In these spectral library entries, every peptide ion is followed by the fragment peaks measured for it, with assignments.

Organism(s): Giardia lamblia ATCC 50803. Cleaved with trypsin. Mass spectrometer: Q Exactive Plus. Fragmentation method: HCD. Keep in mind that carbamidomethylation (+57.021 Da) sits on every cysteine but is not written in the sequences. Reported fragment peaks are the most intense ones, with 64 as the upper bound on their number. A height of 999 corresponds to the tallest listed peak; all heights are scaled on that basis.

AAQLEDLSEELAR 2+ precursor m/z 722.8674
101.071 999 immonium Q
102.055 95 immonium E
115.087 223 a2
120.081 47
129.066 60
133.043 53
136.076 95
143.081 426 b2
160.108 78
171.149 103
175.119 228 y1
183.076 38
197.128 86
200.103 170 internal AQ
201.123 72 internal LS
214.155 125 internal QL-CO
215.139 37
224.139 39
225.123 73
227.102 37
229.117 68 internal DL
242.149 94 internal QL
243.137 43
243.149 48
245.077 51 internal ED
246.156 141 y2
271.140 925 b3
313.186 50 internal AQL
314.168 36 internal ELA
339.203 59
341.183 38
353.182 46 internal QLE-H2O
354.166 71
356.229 60 a4
358.162 35 internal LED
359.239 141 y3
371.192 53 internal QLE
384.224 164 b4
400.181 38
425.200 38
441.732 39
469.193 115
483.242 45
486.218 37 internal QLED
488.283 150 y4
501.314 56
513.267 50 b5
617.327 155 y5
628.292 44 b6
642.825 330 y11-H2O++
643.337 167
673.364 94
704.357 682 y6
791.370 34
792.374 38
817.442 424 y7
882.452 49
932.468 752 y8
1043.501 115 y9-H2O
1061.511 993 y9
1156.586 34 y10-H2O
1174.594 776 y10
1285.630 89 y11-NH3
1302.645 33 y11
ID confidence: 99%

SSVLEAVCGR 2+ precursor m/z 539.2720
84.046 17 immonium E-H2O
84.082 48
86.097 345 immonium L/I
86.102 12
102.055 47 immonium E
104.053 11
110.072 25
112.087 17 immonium R-NH3
120.081 55
129.066 45
129.103 37
131.082 37
133.044 39 immonium C(cam)
136.076 27
147.076 95 a2
147.113 16
157.060 57 b2-H2O
158.093 16 y1-NH3
159.113 36 internal SV-CO
173.128 14
175.071 206 b2
175.086 10
175.119 52 y1
185.165 204 internal VL-CO
187.109 46 internal SV
211.108 12
213.160 111 internal VL
215.119 12
215.138 87 internal LE-CO
228.133 48
229.119 30
232.140 95 y2
238.119 11
243.134 144 internal LE
246.124 15
246.146 15 a3
256.129 764 b3-H2O
260.106 12 internal VC
274.140 413 b3
286.103 10
314.172 57 internal LEA
342.204 30 internal VLE
359.230 32 a4
369.213 16 b4-H2O
375.144 73 y3-NH3
385.169 15
387.224 67 b4
392.171 218 y3
402.706 28 y7++
413.242 14 internal VLEA
444.253 11
474.215 12 y4-NH3
491.239 249 y4
493.239 10
498.258 12 b5-H2O
516.268 13 b5
562.277 743 y5
587.304 11 b6
673.306 65 y6-H2O
691.319 999 y6
804.403 810 y7
805.267 10
903.473 93 y8
ID confidence: 99%

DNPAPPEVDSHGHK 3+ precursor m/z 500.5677
110.072 182 immonium H
120.081 67
129.102 532 y1-H2O
130.087 77 y1-NH3
133.043 128
133.060 62
136.076 235
141.066 77
141.102 235
147.113 154 y1
169.097 214
173.129 103
175.119 194
185.056 182
185.165 162
195.040 93
199.108 65
201.124 69
202.082 78 a2
204.080 78
212.066 69 b2-H2O
213.051 139 b2-NH3
213.160 67
227.102 84
230.077 272 b2
232.111 172
240.135 101
244.165 75
260.107 76
288.203 100
310.102 69 b3-NH3
327.130 60 b3
341.191 86 y3
368.181 130
424.543 71
446.169 106
448.252 150
459.714 90
486.268 116
487.719 86
493.270 82
494.235 69 y9-H2O++
503.241 255 y9++
529.778 117
542.762 174 y10-H2O++
551.768 999 y10++
566.303 106
577.297 111
584.318 188
605.326 90
671.273 84
691.357 74
692.320 193
701.832 86
730.333 76
734.369 100
741.295 126
745.420 218
767.403 61
779.378 66 y7
789.410 123
833.438 64
874.460 205
1005.473 150 y9
ID confidence: 99%